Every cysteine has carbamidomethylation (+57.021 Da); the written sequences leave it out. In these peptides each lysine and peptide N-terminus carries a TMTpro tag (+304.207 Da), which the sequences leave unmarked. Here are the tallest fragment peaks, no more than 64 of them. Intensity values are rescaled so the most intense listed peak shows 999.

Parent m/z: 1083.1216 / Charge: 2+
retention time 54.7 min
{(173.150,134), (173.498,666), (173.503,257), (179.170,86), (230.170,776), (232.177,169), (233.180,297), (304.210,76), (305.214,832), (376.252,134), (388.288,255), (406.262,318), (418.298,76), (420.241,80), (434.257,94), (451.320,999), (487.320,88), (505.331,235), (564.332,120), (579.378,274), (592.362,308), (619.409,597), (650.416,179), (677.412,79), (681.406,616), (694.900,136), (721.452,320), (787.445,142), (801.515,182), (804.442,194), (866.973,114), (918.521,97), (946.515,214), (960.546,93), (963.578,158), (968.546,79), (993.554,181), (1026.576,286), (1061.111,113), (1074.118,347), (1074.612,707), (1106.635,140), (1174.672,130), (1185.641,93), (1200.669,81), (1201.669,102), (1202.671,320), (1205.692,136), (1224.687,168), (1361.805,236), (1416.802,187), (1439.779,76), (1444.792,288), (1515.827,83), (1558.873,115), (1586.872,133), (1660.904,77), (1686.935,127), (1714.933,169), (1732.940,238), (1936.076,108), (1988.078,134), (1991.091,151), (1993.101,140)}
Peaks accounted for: 451.320 y1, 579.378 y2, 650.416 y3, 721.452 y4, 963.578 y6, 1361.805 y9, 681.406 y9^2, 787.445 y11^2, 1660.904 y12, 406.262 b1, 505.331 b2, 592.362 b3, 804.442 b5, 960.546 b6, 1202.671 b8, 1444.792 b10, 1515.827 b11, 1586.872 b12, 1714.933 b13, 487.320 b2-H2O, 1185.641 b8-NH3, 1174.672 a8, 1416.802 a10, 1558.873 a12, 1686.935 a13, 1074.118 precursor-H2O^2, 1074.612 precursor-NH3^2, 305.214 intact tag
Best match: TVSPDRLELEAAQK 99%
Mods: only the fixed ones
Molecular formula: C82[13C]14H163N21[15N]4O30
Calculated mass: 2164.2349 Da
Intensity explained: 53%
Bonds covered: 10 of 13
Precursor neutral mass: 2164.229 Da
Order taken from the database: P4-D5, L7-E8, L9-E10

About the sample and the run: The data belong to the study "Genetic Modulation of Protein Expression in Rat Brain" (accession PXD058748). The sample is from Rattus norvegicus. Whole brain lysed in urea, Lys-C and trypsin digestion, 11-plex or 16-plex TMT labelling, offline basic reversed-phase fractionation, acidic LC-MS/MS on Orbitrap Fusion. Protein cleavage by trypsin. The fragmentation method was HCD, and the measurements were made on Orbitrap Fusion.